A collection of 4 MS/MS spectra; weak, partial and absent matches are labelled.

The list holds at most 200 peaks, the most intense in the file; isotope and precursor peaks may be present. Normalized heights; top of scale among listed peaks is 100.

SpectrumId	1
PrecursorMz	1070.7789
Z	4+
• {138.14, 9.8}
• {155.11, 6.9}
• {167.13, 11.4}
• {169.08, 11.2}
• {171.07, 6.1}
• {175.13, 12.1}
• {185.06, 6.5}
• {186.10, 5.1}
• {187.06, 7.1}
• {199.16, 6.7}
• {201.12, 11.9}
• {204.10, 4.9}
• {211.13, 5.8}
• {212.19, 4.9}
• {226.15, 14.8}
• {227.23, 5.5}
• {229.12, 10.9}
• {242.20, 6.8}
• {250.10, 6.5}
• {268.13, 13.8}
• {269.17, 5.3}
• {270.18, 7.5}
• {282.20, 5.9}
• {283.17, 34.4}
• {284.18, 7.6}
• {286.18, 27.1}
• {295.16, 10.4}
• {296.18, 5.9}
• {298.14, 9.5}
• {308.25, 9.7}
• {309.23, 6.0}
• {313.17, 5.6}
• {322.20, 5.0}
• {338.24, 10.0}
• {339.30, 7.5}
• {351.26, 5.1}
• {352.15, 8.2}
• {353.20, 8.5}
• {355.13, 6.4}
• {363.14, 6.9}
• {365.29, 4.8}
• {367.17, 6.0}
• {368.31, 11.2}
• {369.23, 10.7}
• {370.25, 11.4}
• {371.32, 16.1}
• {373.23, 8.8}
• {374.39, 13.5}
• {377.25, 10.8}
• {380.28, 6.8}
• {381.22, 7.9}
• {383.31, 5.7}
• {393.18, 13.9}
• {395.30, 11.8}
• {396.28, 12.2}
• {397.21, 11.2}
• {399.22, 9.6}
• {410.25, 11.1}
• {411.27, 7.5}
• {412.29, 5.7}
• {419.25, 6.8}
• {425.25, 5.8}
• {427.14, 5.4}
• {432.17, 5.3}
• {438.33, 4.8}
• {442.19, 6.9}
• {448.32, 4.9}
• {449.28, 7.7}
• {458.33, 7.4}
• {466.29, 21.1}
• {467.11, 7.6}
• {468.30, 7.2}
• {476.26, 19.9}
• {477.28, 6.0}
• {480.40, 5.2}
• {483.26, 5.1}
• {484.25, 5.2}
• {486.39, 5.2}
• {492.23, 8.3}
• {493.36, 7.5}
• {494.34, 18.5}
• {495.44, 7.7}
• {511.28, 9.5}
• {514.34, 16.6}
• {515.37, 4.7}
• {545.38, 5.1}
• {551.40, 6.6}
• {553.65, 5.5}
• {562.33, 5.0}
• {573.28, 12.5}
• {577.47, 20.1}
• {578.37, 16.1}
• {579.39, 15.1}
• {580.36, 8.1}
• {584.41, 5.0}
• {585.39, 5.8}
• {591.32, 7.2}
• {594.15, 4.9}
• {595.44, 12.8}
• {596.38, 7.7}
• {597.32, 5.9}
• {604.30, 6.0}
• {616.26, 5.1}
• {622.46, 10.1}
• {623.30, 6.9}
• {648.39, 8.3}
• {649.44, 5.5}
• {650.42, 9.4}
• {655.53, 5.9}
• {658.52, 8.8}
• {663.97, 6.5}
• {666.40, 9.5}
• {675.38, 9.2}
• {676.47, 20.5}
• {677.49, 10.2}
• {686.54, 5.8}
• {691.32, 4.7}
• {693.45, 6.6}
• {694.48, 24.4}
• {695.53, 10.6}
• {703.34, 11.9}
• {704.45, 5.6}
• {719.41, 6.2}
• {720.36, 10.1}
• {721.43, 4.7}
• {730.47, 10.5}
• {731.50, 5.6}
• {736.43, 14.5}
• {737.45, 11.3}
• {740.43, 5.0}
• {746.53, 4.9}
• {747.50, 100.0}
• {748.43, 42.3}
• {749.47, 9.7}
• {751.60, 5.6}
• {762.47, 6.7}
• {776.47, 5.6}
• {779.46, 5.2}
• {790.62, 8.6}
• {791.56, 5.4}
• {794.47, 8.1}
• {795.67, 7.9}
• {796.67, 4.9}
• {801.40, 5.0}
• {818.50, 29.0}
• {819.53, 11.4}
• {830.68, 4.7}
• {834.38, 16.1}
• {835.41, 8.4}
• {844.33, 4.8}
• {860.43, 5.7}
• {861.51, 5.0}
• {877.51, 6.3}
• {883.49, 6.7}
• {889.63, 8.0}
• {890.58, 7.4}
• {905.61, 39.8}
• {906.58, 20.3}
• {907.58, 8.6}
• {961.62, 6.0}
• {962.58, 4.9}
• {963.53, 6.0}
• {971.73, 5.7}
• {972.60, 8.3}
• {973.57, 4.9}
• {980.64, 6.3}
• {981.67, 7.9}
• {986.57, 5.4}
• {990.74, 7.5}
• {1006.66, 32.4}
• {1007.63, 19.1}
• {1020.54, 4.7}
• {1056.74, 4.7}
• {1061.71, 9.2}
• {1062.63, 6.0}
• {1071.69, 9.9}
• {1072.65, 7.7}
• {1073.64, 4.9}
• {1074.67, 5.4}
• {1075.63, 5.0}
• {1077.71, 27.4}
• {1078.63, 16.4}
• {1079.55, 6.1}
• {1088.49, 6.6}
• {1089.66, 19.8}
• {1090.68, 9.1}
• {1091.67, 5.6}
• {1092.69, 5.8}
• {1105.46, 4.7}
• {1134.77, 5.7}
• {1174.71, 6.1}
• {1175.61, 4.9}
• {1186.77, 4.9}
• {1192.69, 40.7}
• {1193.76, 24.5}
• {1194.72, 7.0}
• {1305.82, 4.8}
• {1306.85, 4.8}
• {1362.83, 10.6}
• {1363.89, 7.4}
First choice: GPQLPPLSVTVPSTLPQS[Phospho]PTENPGQSPMGIDATSAPALQYR
Probability: 0.35
Close rivals: GPQLPPLSVTVPSTLPQSPTENPGQS[Phospho]PMGIDATSAPALQYR, probability 0.30; GPQLPPLSVTVPS[Phospho]TLPQSPTENPGQSPMGIDATSAPALQYR, probability 0.15; GPQLPPLSVTVPST[Phospho]LPQSPTENPGQSPMGIDATSAPALQYR, probability 0.10
Protein: CREB-regulated transcription coactivator 1 (Crtc1, Q68ED7)
Peak annotations, assuming the first: y1 at 175.13, y2 at 338.24, y3 at 466.29, y4 at 579.39, y5 at 650.42, y6 at 747.50, y6++ at 374.39, y7 at 818.50, y8 at 905.61, y9 at 1006.66, y10 at 1077.71, y11 at 1192.69, y12 at 1305.82, y13 at 1362.83, b2 at 155.11, b3 at 283.17, b4 at 396.28, b8 at 790.62, b9 at 889.63, b11 at 1089.66, b12 at 1186.77, y6-NH3 at 730.47, b10-H2O at 972.60, a4 at 368.31, a11 at 1061.71, y3 iso1 at 467.11, y6-NH3 iso1 at 731.50, y6 iso1 at 748.43, b8 iso1 at 791.56, y7 iso1 at 819.53, y8 iso1 at 906.58, y9 iso1 at 1007.63, y10 iso1 at 1078.63, b11 iso1 at 1090.68, y11 iso1 at 1193.76, y12 iso1 at 1306.85, y13 iso1 at 1363.89

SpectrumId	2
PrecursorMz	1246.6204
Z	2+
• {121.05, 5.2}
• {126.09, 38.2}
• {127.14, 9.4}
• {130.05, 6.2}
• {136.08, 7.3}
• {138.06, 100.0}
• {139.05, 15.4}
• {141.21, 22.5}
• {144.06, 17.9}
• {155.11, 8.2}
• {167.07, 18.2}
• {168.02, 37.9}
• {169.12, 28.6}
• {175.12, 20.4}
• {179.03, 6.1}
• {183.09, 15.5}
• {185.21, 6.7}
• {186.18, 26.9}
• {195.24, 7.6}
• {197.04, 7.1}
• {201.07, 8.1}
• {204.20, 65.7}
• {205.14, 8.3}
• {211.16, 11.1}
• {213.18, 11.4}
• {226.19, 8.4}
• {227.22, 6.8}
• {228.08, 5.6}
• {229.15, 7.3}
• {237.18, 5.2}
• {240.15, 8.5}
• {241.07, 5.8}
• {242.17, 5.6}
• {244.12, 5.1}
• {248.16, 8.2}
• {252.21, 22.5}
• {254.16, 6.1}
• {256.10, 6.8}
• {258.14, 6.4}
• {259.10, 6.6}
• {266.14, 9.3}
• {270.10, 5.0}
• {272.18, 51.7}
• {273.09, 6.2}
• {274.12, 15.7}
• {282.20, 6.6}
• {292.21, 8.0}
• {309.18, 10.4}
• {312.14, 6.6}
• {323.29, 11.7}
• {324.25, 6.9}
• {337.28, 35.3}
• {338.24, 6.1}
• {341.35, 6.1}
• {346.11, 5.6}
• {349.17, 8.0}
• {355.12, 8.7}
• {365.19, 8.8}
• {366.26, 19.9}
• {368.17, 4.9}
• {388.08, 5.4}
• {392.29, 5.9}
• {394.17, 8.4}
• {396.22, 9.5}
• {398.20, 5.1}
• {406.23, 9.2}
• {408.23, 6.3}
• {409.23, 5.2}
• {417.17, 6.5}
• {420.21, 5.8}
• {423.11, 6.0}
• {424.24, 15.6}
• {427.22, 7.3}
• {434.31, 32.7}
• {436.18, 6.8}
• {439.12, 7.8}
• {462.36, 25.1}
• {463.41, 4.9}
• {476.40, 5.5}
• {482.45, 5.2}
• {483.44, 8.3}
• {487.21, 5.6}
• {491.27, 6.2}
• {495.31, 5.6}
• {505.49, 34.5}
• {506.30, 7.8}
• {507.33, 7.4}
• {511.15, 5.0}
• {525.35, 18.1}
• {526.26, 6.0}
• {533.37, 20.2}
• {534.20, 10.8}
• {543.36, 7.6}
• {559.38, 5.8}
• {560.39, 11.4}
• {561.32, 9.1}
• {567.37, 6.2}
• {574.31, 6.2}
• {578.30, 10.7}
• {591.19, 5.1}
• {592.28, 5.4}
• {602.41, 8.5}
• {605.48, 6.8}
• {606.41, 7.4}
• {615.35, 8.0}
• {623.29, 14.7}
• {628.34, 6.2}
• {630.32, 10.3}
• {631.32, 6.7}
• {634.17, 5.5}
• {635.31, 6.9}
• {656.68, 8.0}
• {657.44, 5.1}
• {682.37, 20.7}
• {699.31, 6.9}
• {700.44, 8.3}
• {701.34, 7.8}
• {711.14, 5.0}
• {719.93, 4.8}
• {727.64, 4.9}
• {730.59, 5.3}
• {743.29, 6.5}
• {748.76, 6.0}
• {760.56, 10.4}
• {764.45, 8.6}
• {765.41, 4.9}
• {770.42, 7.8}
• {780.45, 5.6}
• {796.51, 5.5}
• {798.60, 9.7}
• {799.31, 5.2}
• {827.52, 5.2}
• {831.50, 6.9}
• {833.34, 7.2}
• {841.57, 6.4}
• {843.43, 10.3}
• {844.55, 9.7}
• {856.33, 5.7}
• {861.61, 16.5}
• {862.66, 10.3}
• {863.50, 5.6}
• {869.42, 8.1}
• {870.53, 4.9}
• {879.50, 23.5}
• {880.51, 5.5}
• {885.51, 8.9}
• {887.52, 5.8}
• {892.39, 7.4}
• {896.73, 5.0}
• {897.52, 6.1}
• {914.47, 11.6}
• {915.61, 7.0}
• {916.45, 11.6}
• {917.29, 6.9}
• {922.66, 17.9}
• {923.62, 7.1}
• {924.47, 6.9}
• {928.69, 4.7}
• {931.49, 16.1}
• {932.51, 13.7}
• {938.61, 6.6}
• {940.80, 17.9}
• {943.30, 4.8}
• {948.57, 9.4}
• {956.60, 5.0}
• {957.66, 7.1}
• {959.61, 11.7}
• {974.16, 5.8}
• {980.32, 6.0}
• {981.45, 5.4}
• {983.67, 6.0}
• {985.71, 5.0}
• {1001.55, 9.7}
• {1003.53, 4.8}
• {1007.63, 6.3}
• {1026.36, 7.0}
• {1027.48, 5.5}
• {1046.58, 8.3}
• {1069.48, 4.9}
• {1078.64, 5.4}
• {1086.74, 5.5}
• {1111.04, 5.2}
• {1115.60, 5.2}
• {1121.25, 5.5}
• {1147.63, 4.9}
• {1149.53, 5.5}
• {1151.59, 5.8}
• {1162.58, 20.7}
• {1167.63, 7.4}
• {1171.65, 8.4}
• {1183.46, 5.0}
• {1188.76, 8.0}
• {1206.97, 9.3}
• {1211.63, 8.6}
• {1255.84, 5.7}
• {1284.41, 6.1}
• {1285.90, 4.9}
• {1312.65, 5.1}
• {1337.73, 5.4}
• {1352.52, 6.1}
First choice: APPGPLPPAASPGPPAASPPAAPSS[Phospho]PR
Probability: 0.95
Modifications: phosphorylation on S25
Explained intensity: 17%
Protein: Potassium/sodium hyperpolarization-activated cyclic nucleotide-gated channel 2 (Hcn2, O88703)
Residues whose order the peaks leave open: A1-P3, P8-A9, P12-A17, P19-A22, P23-S24
Peak annotations: y1 at 175.12, y2 at 272.18, y3 at 439.12, y5 at 623.29, y9 at 959.61, y10 at 1046.58, b3 at 266.14, b4 at 323.29, b5 at 420.21, b6 at 533.37, b7 at 630.32, b9 at 798.60, b10 at 869.42, b11 at 956.60, y3-H3PO4 at 341.35, y5-H3PO4 at 525.35, y8-H3PO4 at 764.45, y9-H3PO4 at 861.61, y10-H3PO4 at 948.57, b3-H2O at 248.16, b9-H2O at 780.45, b11-H2O at 938.61, a2 at 141.21, a5 at 392.29, a7 at 602.41, a10 at 841.57, y25++ or y26-H3PO4++ at 1162.58, y9-H3PO4 iso1 at 862.66, b10 iso1 at 870.53

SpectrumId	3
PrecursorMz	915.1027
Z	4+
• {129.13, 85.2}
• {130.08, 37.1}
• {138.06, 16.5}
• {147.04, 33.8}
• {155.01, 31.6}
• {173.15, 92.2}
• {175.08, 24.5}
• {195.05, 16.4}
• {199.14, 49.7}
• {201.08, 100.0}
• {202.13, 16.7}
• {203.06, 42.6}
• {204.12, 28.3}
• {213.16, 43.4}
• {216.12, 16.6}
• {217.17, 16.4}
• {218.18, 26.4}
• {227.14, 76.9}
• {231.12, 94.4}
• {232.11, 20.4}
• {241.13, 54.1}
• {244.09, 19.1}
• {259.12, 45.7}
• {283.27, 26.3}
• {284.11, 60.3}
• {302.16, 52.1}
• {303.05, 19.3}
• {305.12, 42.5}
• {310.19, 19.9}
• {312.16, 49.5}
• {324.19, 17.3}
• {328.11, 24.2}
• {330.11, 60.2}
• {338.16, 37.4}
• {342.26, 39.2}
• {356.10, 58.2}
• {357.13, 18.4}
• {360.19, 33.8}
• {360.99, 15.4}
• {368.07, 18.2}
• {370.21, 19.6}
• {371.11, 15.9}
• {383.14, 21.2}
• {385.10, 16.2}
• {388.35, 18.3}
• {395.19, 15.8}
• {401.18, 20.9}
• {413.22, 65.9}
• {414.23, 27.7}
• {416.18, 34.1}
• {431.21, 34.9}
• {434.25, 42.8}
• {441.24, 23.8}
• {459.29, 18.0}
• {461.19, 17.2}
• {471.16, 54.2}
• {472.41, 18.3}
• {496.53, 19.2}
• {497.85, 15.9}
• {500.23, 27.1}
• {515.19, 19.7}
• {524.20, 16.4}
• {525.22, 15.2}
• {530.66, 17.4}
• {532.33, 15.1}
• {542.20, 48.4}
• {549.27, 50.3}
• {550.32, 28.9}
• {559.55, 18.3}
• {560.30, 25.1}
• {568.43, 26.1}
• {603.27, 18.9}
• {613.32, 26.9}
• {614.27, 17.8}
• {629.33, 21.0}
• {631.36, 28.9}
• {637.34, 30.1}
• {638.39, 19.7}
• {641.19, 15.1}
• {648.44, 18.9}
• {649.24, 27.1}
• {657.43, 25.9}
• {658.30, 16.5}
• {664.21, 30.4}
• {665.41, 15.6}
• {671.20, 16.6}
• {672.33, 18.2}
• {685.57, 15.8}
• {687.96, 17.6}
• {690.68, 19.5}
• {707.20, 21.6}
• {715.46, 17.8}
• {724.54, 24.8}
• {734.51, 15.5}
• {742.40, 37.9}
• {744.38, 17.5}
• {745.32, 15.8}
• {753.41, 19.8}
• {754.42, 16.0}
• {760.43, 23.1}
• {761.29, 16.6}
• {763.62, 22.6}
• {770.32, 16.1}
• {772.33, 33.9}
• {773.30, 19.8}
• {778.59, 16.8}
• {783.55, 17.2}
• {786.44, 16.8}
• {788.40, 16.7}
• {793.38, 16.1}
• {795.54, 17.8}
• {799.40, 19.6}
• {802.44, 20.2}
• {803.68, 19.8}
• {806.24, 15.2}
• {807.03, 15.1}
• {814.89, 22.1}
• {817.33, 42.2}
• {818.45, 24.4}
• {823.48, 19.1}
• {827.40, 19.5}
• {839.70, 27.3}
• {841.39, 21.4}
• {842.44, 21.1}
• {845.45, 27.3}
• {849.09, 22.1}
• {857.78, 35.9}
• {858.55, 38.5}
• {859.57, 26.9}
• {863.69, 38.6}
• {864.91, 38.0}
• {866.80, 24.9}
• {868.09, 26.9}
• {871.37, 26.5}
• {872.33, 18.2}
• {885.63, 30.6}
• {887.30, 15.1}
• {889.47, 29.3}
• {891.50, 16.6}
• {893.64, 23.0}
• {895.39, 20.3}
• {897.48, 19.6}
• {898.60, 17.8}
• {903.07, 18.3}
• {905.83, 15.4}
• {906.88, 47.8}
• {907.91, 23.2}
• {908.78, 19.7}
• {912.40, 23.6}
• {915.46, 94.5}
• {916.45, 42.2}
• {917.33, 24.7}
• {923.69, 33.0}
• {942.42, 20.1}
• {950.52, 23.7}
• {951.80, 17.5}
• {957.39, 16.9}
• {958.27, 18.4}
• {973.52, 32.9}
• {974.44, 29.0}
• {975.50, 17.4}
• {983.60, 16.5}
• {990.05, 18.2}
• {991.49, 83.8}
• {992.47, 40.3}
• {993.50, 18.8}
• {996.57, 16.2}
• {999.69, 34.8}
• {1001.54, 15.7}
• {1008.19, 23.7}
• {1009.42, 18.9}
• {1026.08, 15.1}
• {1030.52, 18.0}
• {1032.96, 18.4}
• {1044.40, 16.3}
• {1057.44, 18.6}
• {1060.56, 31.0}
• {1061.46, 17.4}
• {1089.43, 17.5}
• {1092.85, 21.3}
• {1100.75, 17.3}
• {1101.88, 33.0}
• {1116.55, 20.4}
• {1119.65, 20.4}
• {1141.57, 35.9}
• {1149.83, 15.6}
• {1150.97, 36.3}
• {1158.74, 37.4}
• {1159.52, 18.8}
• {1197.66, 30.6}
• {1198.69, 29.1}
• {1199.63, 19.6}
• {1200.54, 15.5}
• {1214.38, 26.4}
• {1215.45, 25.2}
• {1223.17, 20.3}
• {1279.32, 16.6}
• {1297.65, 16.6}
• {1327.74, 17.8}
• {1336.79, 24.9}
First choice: AETEEAEEPEEDGEDNASGSAS[Phospho]KHSPTEDDESAK
Probability: 0.45
Close rivals: AETEEAEEPEEDGEDNASGSASKHS[Phospho]PTEDDESAK, probability 0.30; AETEEAEEPEEDGEDNASGS[Phospho]ASKHSPTEDDESAK, probability 0.15
Protein: Microtubule-associated protein 1B (Map1b, P14873)
Peak annotations, assuming the first: y1 at 147.04, y2 at 218.18, y3 at 305.12, y4 at 434.25, y5 at 549.27, y6 at 664.21, y7 at 793.38, y9 at 991.49, y17++ at 906.88, y18++ at 942.42, y19++ at 999.69, b2 at 201.08, b3 at 302.16, b4 at 431.21, b5 at 560.30, b6 at 631.36, y1-H2O at 129.13, b3-H2O at 284.11, b4-H2O at 413.22, b5-H2O at 542.20, b8-H2O at 871.37, a2 at 173.15, b17++ or y26+++ at 923.69, y6 iso1 at 665.41, b8-H2O iso1 at 872.33, y9 iso1 at 992.47

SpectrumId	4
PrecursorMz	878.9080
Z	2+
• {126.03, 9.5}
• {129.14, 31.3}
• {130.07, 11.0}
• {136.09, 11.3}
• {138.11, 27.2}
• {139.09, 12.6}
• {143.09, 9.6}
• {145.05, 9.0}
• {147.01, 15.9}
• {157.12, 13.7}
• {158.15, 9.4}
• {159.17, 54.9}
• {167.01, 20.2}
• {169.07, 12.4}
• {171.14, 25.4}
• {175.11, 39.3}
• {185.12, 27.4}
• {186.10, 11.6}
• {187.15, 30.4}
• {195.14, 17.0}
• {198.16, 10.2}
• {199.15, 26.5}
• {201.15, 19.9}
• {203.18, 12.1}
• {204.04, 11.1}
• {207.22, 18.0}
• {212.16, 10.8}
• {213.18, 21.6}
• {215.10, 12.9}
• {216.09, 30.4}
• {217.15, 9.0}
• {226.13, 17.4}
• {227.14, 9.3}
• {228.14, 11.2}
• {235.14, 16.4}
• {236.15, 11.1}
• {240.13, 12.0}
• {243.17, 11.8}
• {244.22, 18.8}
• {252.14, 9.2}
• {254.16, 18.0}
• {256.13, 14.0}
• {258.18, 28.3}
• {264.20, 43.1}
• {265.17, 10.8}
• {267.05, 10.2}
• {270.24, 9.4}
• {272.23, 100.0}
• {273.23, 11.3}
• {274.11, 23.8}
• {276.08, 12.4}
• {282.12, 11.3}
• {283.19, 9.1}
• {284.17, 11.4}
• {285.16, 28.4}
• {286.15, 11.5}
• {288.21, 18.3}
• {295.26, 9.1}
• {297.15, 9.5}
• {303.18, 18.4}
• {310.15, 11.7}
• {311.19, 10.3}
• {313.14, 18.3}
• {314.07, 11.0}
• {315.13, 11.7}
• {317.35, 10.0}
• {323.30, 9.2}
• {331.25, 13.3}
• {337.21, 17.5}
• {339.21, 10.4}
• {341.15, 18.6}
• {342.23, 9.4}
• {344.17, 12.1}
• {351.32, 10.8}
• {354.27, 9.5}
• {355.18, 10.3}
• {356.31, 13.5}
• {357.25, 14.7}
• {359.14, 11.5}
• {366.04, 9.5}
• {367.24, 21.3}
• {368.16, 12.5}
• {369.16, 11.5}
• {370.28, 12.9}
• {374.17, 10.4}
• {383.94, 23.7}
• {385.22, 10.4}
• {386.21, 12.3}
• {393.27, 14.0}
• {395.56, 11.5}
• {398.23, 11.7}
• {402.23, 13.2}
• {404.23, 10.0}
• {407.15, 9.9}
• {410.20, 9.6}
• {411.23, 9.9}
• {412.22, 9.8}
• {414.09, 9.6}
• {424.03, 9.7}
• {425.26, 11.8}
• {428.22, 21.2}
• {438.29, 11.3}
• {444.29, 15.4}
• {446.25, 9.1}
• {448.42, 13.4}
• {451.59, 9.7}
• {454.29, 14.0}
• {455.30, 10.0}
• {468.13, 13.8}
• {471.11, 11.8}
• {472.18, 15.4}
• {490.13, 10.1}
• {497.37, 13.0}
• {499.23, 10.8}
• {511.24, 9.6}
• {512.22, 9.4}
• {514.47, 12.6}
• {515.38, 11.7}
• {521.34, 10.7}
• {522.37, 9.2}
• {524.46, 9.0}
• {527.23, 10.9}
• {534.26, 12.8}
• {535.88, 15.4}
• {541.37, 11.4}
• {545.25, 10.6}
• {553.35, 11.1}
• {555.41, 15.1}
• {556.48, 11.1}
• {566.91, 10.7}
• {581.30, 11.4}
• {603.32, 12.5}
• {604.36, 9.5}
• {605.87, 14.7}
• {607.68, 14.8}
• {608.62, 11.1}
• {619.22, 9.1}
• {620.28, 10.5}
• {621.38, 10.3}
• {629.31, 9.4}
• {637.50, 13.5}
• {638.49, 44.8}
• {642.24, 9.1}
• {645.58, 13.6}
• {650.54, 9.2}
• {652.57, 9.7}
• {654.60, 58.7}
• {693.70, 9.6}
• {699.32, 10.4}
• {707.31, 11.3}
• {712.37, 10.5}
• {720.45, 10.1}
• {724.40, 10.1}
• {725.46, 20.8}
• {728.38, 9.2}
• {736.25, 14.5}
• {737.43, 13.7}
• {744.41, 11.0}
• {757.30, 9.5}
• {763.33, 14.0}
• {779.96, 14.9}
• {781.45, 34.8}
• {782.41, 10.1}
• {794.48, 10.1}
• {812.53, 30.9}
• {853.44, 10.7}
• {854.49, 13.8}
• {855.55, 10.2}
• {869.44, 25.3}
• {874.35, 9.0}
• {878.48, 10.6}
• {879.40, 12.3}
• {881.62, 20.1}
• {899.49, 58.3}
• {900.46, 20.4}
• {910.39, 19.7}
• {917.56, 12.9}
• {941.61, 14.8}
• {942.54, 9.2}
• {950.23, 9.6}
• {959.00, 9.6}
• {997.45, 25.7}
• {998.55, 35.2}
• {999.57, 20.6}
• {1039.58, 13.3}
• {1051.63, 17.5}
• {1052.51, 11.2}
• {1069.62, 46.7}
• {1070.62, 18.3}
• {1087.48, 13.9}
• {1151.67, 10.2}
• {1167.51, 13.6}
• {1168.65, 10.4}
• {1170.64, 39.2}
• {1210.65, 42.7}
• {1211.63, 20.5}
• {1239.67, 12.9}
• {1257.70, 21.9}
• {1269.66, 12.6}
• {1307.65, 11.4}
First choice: SVSGASTGLSSSPLSS[Phospho]PR
Probability: 0.95
Modifications: phosphorylation on S16
Explained intensity: 25%
Protein: Serine/threonine-protein kinase BRSK1 (Brsk1, Q5RJI5)
Residues whose order the peaks leave open: S1-V2, S6-T7, G8-L9, S11-S16
Peak annotations: y1 at 175.11, y2 at 272.23, y8 at 910.39, y9 at 997.45, y11 at 1167.51, b2 at 187.15, b3 at 274.11, b4 at 331.25, b5 at 402.23, y1-H2O at 157.12, y2-H2O at 254.16, y4-H3PO4 at 428.22, y5-H3PO4 at 541.37, y6-H3PO4 at 638.49, y8-H3PO4 at 812.53, y9-H3PO4 at 899.49, y11-H3PO4 at 1069.62, y12-H3PO4 at 1170.64, y13-H3PO4 at 1257.70, b2-H2O at 169.07, b3-H2O at 256.13, b4-H2O at 313.14, b8-H2O at 629.31, a2 at 159.17, a4 at 303.18, a5 at 374.17, y9-H3PO4 iso1 at 900.46, y11-H3PO4 iso1 at 1070.62, y11 iso1 at 1168.65

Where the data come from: The sample was taken from Mus musculus. For these measurements the instrument was Orbitrap Fusion Lumos. Expect fragment mass errors of up to 0.5 m/z.